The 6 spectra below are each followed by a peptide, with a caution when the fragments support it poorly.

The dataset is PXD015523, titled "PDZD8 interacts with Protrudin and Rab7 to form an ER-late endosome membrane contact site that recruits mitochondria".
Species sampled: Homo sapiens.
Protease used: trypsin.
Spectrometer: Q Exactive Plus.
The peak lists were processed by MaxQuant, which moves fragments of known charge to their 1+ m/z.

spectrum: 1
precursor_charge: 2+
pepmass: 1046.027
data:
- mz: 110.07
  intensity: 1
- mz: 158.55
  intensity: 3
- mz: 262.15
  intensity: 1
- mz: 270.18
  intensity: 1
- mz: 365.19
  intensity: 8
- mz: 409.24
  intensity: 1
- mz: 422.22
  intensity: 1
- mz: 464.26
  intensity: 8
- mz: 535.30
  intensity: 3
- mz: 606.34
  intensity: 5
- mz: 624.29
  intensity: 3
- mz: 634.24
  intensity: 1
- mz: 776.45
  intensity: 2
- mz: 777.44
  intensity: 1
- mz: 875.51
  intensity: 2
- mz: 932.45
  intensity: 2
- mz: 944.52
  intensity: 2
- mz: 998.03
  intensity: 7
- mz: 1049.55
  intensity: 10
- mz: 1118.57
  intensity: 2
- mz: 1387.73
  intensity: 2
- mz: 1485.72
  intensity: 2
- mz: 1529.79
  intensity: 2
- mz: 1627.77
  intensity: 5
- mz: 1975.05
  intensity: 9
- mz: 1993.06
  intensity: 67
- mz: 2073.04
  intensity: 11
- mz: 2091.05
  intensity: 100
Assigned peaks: immonium H = 110.07, GLV internal = 270.18, b3 = 365.19, y4 = 422.22, b4 = 464.26, b5 = 535.30, b6 = 606.34, y6 = 624.29, b8 = 776.45, b9 = 875.51, y18(2+) = 932.45, b10-98 = 944.52, y10 = 1049.55, y11-98 = 1118.57, y14-98 = 1387.73, y14 = 1485.72, y16 = 1627.77, prec = 2091.05
Candidates:
  LNHVAAGLVS(+79.97)PSLKSDTSSK (very strong)

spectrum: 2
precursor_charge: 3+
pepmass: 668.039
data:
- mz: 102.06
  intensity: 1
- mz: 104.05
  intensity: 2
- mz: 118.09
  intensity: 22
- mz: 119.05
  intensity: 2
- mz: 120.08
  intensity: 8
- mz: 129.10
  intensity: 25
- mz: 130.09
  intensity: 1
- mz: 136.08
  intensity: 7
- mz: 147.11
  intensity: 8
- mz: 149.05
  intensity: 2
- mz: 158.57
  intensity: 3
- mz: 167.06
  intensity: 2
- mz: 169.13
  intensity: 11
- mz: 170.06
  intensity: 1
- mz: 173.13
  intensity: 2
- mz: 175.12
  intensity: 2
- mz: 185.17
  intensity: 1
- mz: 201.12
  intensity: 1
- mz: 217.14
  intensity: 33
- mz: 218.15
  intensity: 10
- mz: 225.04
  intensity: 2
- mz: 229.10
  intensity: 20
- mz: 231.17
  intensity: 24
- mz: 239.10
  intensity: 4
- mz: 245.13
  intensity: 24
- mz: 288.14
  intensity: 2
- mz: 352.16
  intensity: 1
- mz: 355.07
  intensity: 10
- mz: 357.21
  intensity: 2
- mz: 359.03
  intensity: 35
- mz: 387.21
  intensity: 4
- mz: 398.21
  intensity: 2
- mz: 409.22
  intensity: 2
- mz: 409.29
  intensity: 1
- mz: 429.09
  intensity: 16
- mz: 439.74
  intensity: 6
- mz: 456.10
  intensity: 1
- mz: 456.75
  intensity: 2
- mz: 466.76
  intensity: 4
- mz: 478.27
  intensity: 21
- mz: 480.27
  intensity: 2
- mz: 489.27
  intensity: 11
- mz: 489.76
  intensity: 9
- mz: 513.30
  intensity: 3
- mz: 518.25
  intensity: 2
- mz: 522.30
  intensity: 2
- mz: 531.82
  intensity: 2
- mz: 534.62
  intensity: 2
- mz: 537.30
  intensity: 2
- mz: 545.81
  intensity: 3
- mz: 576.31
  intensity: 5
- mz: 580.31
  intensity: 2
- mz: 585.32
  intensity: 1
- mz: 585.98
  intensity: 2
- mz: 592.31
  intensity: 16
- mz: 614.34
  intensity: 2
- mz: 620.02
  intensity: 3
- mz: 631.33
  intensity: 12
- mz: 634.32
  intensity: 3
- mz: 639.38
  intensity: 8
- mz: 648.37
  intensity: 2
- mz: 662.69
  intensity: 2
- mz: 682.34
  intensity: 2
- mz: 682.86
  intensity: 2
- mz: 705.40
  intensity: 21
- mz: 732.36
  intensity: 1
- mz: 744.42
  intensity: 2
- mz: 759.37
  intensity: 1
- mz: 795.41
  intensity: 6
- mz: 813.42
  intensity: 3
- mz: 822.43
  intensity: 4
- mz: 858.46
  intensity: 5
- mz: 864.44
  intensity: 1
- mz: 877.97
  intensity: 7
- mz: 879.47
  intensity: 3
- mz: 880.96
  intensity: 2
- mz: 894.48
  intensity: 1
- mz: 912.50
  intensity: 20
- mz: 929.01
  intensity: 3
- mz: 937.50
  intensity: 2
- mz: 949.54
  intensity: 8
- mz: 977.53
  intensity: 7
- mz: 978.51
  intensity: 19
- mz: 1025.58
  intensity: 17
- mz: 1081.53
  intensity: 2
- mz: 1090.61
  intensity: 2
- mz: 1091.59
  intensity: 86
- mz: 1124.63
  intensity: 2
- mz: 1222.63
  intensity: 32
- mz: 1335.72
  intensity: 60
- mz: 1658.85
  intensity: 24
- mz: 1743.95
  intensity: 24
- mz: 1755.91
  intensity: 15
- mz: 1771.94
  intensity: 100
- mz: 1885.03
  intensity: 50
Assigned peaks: none made
Candidates: no peptide assigned

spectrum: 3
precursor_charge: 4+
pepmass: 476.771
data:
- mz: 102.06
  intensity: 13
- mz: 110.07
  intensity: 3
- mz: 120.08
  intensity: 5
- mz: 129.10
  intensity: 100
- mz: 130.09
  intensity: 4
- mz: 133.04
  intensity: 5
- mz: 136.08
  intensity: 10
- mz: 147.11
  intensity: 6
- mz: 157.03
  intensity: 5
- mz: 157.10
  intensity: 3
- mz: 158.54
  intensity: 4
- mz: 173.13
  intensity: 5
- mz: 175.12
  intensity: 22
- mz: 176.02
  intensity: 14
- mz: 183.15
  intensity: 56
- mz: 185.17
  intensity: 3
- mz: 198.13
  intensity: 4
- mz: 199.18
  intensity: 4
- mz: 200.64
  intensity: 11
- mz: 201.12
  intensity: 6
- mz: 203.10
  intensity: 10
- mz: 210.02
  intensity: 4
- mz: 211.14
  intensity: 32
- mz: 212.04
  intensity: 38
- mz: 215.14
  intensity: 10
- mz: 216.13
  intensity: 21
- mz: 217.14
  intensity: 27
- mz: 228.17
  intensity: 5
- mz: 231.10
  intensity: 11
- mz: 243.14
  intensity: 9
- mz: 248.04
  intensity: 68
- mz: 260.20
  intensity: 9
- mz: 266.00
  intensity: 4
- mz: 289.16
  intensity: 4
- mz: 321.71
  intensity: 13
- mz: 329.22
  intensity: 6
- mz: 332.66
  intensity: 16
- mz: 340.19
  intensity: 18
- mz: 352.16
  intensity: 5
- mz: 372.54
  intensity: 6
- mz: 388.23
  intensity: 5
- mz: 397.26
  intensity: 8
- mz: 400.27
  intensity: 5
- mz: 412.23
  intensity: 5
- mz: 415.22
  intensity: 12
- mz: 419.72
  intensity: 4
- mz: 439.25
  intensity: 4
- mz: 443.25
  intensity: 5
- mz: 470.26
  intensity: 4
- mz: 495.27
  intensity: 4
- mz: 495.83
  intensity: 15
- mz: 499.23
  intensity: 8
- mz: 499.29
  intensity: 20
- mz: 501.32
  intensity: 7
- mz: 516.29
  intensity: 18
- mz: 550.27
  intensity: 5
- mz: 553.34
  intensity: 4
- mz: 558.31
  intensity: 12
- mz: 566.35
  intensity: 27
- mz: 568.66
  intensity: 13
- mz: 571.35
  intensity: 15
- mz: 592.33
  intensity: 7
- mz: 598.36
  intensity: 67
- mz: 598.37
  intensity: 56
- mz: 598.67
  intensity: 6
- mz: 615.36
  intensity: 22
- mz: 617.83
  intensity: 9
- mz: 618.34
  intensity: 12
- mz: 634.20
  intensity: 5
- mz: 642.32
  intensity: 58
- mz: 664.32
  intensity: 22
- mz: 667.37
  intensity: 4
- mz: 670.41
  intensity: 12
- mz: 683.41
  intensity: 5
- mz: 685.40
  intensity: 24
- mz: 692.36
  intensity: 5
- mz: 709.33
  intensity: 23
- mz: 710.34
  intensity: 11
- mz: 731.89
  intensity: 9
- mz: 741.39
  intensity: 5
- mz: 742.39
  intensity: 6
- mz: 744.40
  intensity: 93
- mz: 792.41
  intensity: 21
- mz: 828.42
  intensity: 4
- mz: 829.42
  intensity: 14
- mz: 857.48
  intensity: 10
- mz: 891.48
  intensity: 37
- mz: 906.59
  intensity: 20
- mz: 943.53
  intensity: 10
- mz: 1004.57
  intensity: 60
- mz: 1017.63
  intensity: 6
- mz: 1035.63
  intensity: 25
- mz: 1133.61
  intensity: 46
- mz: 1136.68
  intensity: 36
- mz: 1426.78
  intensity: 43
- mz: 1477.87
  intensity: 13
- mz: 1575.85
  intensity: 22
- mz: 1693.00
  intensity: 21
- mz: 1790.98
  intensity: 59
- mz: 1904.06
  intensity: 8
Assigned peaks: immonium E = 102.06, a2 = 173.13, y1 = 175.12, y3(2+) = 200.64, b2 = 201.12, b3 = 329.22, y5(2+) = 332.66, y7-98(2+) = 397.26, y3 = 400.27, y10(3+) = 412.23, LEVT internal = 443.25, b5-18 = 553.34, y9-18(2+) = 558.31, y5-98 = 566.35, y14(3+) = 568.66, b5 = 571.35, y10(2+) = 617.83, y5 = 664.32, y11(2+) = 667.37, b6 = 670.41, y12(2+) = 731.89, b13-17(2+) = 744.40, y6 = 792.41, y7 = 891.48, y8-98 = 906.59, y8 = 1004.57, y9-98 = 1035.63, y9 = 1133.61, y10-98 = 1136.68, y13-98 = 1477.87, y13 = 1575.85, y15-98 = 1693.00, y15 = 1790.98, prec = 1904.06
Candidates:
  ISKLEVTEIVKPS(+79.97)PKR (strong)

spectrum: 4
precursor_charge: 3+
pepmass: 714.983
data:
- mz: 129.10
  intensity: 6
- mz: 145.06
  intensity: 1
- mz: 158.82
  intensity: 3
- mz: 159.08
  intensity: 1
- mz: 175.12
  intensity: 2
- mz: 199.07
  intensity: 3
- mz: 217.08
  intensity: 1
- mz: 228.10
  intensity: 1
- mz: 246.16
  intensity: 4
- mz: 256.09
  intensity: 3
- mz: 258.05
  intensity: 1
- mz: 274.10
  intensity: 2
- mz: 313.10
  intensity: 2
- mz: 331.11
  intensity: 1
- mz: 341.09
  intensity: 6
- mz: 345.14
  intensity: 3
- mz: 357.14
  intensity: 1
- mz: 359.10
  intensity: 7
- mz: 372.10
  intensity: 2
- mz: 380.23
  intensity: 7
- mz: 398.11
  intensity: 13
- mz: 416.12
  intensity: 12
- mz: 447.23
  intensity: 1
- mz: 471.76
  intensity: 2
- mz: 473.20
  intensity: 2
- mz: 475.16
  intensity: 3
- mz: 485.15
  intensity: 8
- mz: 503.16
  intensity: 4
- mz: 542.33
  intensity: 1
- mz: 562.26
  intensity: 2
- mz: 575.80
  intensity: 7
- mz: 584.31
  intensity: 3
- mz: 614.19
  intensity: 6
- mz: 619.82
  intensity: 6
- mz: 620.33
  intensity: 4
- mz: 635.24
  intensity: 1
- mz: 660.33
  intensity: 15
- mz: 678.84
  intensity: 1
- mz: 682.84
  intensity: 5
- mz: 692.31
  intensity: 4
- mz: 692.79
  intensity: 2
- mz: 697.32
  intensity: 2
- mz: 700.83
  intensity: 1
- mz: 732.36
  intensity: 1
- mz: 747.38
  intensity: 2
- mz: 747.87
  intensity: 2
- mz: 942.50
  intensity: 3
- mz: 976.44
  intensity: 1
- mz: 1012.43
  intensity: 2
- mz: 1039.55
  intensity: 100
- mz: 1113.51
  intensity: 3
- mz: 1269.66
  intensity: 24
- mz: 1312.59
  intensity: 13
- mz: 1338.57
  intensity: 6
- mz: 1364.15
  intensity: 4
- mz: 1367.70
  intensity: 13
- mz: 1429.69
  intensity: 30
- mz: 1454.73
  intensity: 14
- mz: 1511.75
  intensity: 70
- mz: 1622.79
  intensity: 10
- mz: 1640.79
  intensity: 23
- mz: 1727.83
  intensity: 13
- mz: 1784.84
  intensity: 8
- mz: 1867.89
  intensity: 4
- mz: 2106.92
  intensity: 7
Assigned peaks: GS internal = 145.06, TG internal = 159.08, y1 = 175.12, N(-17.03)T internal = 199.07, SE internal = 217.08, y2 = 246.16, N(-17.03)TG internal = 256.09, b2 = 258.05, GSE internal = 274.10, a3 = 331.11, b3-18 = 341.09, GSEA internal = 345.14, b3 = 359.10, PPGK internal = 380.23, b4-18 = 398.11, b4 = 416.12, y9(2+) = 471.76, a5 = 475.16, b5-18 = 485.15, b5 = 503.16, y11-17(2+) = 575.80, y11(2+) = 584.31, b6-18 = 614.19, y12(2+) = 619.82, y6 = 660.33, y9 = 942.50, y10 = 1039.55, y13 = 1367.70, y14 = 1454.73, y15 = 1511.75, y16-18 = 1622.79, y16 = 1640.79, y17 = 1727.83, y18 = 1784.84, y19-18 = 1867.89
Candidates:
  C(+57.02)N(-17.03)TGSEGSEAQPPGKPSTEAR (moderate)

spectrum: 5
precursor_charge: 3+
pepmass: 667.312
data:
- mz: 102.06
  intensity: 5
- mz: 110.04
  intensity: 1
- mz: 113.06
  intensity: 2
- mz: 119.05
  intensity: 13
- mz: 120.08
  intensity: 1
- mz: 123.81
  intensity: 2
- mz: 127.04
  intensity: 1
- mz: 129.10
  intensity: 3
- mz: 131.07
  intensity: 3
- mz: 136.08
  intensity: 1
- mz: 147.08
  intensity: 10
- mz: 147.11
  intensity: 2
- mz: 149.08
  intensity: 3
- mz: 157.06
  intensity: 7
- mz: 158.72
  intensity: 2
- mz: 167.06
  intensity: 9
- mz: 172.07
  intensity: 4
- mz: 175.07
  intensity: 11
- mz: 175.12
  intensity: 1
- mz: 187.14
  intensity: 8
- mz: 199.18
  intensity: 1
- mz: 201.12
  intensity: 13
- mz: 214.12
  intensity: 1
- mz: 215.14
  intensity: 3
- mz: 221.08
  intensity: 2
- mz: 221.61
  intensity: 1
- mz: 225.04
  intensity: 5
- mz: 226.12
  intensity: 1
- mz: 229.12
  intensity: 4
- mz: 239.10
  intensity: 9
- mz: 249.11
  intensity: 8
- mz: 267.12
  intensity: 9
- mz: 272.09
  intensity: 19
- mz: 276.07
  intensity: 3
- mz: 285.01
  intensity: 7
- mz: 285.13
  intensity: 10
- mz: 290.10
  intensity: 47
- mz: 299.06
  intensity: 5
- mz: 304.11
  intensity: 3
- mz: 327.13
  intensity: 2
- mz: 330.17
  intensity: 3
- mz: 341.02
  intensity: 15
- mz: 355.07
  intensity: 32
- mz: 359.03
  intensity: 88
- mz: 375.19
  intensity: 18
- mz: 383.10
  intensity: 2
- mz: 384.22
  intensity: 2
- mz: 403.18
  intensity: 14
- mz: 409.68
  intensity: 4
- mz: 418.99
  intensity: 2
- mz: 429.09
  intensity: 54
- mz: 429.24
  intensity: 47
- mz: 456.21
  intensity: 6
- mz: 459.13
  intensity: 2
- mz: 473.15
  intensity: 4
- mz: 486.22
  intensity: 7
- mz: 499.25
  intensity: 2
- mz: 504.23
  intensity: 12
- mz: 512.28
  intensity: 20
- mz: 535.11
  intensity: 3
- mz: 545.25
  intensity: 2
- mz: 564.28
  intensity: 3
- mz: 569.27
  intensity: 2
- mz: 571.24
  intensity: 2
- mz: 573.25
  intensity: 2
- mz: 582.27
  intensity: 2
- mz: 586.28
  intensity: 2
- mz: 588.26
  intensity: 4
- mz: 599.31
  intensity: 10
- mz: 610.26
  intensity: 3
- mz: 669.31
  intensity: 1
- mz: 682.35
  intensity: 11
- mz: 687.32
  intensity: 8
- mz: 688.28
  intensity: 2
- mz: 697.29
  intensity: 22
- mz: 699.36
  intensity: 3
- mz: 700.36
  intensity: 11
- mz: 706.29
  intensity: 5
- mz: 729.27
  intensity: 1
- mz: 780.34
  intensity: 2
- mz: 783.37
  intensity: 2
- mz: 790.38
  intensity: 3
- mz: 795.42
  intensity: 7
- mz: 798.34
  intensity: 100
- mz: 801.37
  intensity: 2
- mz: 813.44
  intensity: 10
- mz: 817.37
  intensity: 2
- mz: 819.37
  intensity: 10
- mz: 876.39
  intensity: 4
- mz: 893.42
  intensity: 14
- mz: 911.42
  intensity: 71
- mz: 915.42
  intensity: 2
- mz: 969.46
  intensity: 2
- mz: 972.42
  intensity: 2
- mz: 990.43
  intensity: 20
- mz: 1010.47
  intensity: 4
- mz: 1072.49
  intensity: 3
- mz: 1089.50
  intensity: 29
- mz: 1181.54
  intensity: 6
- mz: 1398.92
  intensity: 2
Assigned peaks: y1-18 = 129.10, a2 = 147.08, y1 = 147.11, b2-18 = 157.06, GN internal = 172.07, b2 = 175.07, IT-28 internal = 187.14, y2-17 = 201.12, NV internal = 214.12, IT internal = 215.14, DI internal = 229.12, b3-18 = 272.09, b3 = 290.10, TSD internal = 304.11, DIT internal = 330.17, a4 = 375.19, LGNV internal = 384.22, b4 = 403.18, y4 = 429.24, y8(2+) = 456.21, b5-18 = 486.22, b5 = 504.23, y5-98 = 512.28, b6-18 = 573.25, y11-18(2+) = 582.27, y6-98 = 599.31, y5 = 610.26, b7-18 = 688.28, y6 = 697.29, y7-98 = 700.36, b7 = 706.29, y7-18 = 780.34, y15-18(2+) = 790.38, y7 = 798.34, b8-18 = 801.37, y8-98 = 813.44, b8 = 819.37, b9 = 876.39, y8-18 = 893.42, y8 = 911.42, b10-18 = 972.42, b10 = 990.43, y9 = 1010.47, b11-17 = 1072.49, b11 = 1089.50, y11 = 1181.54
Candidates:
  SSDITSDLGNVLTST(+79.97)PNAK (very strong)

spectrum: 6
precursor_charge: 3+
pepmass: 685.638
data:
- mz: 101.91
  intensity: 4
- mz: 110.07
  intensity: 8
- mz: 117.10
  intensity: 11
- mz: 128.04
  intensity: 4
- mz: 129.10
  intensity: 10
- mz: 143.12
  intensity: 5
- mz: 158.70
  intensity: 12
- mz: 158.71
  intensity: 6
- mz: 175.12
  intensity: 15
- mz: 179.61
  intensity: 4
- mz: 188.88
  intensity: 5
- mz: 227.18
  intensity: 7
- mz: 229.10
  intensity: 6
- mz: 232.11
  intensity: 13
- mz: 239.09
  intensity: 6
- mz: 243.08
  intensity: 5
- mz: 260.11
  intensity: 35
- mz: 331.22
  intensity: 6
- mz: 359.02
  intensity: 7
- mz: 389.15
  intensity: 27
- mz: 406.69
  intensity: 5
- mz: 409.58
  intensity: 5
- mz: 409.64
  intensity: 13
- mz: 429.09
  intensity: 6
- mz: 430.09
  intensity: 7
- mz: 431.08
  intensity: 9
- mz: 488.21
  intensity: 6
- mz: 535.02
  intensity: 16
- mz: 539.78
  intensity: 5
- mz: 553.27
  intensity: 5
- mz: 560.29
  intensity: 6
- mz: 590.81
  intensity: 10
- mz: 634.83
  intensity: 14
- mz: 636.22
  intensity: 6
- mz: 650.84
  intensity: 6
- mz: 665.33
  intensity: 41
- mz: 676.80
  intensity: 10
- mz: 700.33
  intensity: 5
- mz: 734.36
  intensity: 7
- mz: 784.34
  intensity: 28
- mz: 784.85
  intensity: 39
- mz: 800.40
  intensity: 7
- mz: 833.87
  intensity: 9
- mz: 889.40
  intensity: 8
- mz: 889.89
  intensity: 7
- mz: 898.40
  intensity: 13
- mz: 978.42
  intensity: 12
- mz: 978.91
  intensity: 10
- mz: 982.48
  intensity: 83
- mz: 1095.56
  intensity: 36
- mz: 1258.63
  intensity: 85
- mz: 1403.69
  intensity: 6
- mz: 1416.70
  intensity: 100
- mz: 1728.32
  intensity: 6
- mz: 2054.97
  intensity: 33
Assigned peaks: immonium H = 110.07, y1 = 175.12, a2 = 232.11, b2 = 260.11, y2 = 331.22, b3 = 389.15, y6(2+) = 406.69, b4 = 488.21, y9-17(2+) = 539.78, y4 = 560.29, y11(2+) = 665.33, y12-17(2+) = 700.33, y13(2+) = 784.34, y14(2+) = 833.87, y15-18(2+) = 889.40, y15-17(2+) = 889.89, y15(2+) = 898.40, y16(2+) = 978.42, y8 = 982.48, y9 = 1095.56, y10 = 1258.63, y12 = 1416.70
Candidates:
  VC(+57.02)EVC(+47.98)SAYLGLHDNDRR (strong)